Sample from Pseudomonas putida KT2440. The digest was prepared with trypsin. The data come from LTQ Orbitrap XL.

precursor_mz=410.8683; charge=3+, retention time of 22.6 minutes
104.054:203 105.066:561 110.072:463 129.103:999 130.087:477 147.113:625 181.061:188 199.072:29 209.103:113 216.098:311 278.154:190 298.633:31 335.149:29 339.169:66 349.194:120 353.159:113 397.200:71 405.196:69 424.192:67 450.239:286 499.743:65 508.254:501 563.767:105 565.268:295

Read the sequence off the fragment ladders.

The neutral mass is 1229.583 Da for the 3+ precursor at m/z 410.8683.

y ladder (C-terminus first), start = water + proton (19.018):
y1 147.113: +128.095 = K
y2 278.154: +131.041 = M
y3 349.194: +71.040 = A
y4 450.239: +101.045 = T
y5 565.268: +115.029 = D
Delta (MH+ - last y): 665.32 = an unassigned stretch

b ladder (N-terminus first), start = proton (1.007):
b2 216.098: +215.091 = maybe N + T, or Q + S; order not shown
b3 353.159: +137.061 = H
b4 424.192: +71.033 = A

From b 424.192, y 565.268 and the neutral mass: 242.14 = maybe E + L/I, or K + N; order not shown

Reading, N- to C-terminus: [215.091]HA[242.14]DTAMK (unresolved stretches are given as masses).

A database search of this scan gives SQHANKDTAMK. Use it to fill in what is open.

215.091 = SQ (calculated 215.091)
242.14 = NK (calculated 242.138)
The whole peptide comes to 1229.582 Da, against 1229.583 measured.

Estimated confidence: 0.99
Assigned peaks:
mz,ion
147.113,y_1
278.154,y_2
349.194,y_3
450.239,y_4
565.268,y_5
508.254,y_9++
339.169,y_9+++
216.098,b_2
353.159,b_3
424.192,b_4
129.103,y_1-H2O
130.087,y_1-NH3
499.743,y_9-NH3++
563.767,y_10-NH3++
199.072,b_2-NH3
335.149,b_3-H2O
405.196,precursor-NH3+++
209.103,internal HA
104.054,imm. M
110.072,imm. H